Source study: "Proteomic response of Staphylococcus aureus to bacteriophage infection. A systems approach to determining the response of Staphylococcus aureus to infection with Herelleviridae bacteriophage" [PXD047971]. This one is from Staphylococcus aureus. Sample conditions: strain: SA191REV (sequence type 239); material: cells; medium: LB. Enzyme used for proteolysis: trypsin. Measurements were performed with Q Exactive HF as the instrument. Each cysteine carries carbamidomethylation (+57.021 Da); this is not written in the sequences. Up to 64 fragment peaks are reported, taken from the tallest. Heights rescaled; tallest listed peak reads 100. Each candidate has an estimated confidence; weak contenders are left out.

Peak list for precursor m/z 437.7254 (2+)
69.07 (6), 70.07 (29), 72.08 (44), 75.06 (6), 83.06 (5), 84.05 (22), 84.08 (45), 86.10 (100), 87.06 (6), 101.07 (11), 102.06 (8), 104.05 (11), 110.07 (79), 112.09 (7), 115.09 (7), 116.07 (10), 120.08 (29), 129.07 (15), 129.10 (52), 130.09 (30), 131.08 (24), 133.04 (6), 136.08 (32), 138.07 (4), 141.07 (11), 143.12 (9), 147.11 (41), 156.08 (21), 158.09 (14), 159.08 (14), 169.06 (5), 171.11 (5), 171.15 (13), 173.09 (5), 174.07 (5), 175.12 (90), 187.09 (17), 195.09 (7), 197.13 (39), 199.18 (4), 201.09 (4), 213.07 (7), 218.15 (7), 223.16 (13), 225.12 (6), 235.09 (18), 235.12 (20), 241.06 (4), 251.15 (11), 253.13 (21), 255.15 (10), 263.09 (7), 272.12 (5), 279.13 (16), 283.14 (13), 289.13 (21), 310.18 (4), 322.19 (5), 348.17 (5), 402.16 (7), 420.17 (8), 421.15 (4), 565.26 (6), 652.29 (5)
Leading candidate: unknown
Precursor neutral mass: 873.436 Da